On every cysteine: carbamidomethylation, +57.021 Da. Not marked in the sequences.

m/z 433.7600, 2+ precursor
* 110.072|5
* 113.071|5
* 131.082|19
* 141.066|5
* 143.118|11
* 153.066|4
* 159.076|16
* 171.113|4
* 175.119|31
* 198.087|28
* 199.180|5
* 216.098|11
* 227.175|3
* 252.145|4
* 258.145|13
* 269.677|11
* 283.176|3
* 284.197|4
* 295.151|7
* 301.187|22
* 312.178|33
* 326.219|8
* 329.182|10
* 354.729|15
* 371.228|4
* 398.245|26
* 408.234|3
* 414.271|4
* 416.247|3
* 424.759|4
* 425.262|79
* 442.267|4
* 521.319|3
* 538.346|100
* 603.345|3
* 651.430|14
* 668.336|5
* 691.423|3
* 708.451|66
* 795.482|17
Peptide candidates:
1. ASGLLLHR (confidence 0.90)
Modified residues: none
Molecular formula: C38H67N13O10
Calculated mass: 865.5134 Da
Error: -9.2 ppm
Matched intensity: 96%
Organism: Homo sapiens
Residues whose order the peaks leave open: none
Fragment annotation:
ion	m/z
y1	175.119
y2	312.178
y3	425.262
y4	538.346
y4++	269.677
y5	651.430
y5++	326.219
y6	708.451
y6++	354.729
y7	795.482
y7++	398.245
b2	159.076
b3	216.098
b4	329.182
b5	442.267
y2-NH3	295.151
y3-NH3	408.234
y4-NH3	521.319
y6-NH3	691.423
b2-H2O	141.066
b3-H2O	198.087
a2	131.082
a4	301.187
a5	414.271
precursor-H2O++	424.759
internal GL-CO	143.118
internal GL	171.113
internal LL-CO	199.180
internal LL	227.175
internal SGL	258.145
internal GLL	284.197
internal SGLL	371.228
imm(H)	110.072

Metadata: Biological source: Homo sapiens. Note that fragmentation was by HCD.